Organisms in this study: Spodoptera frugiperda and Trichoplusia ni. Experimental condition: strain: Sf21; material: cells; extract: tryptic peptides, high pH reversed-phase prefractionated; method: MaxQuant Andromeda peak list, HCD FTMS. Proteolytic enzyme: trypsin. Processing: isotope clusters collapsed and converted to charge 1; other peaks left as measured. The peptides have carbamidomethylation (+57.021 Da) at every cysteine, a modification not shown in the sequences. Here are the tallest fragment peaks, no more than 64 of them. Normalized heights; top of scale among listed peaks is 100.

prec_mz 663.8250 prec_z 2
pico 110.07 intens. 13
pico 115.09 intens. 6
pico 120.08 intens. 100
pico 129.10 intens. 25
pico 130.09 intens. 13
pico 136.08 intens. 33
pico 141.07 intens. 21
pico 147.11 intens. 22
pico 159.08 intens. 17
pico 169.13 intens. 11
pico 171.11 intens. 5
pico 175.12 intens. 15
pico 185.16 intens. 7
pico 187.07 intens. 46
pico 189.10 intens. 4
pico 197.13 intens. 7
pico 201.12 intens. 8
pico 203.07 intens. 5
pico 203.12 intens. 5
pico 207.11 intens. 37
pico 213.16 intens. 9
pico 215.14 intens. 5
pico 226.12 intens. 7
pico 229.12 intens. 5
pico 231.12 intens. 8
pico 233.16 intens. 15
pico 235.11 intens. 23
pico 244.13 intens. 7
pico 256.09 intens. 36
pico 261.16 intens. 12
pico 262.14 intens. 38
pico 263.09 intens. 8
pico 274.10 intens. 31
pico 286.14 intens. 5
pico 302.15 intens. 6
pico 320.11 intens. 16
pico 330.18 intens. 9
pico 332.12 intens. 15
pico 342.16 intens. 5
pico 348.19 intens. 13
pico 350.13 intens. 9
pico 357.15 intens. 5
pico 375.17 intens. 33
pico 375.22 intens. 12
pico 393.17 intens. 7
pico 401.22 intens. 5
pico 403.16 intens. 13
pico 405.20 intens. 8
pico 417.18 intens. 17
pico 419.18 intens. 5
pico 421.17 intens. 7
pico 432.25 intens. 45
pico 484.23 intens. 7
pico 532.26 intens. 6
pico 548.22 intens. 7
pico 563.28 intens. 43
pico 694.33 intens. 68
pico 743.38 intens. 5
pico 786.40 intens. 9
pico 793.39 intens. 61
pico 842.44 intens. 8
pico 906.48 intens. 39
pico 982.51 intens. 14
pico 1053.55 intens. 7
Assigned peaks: y1 = 147.11; y2 = 262.14; y3 = 375.22; y4 = 432.25; y5 = 563.28; y6 = 694.33; y7 = 793.39; y8 = 906.48; y9 = 1053.55; b2 = 187.07; b3 = 274.10; b4 = 421.17; y1-H2O = 129.10; y1-NH3 = 130.09; y2-H2O = 244.13; b3-H2O = 256.09; b4-H2O = 403.16; a2 = 159.08; a4 = 393.17; int. GL = 171.11; int. LV-CO = 185.16; int. LD-CO = 201.12; int. DS = 203.07; int. VM-CO = 203.12; int. SF-CO = 207.11; int. LV = 213.16; int. LD = 229.12; int. VM = 231.12; int. FL-CO = 233.16; int. SF = 235.11; int. FL = 261.16; int. MM = 263.09; int. GLD = 286.14; int. MGL = 302.15; int. MMG = 320.11; int. SFL-H2O = 330.18; int. DSF-H2O = 332.12; int. SFL = 348.19; int. DSF = 350.13; int. MGLD = 417.18; int. VMMG = 419.18; F immonium = 120.08
Candidates: {"ADSFLVMMGLDK": "99%"}
Calculated mass: 1325.6359 Da | Error: -0.4 ppm | Bond coverage: 10 of 11 | Precursor neutral mass: 1325.635 Da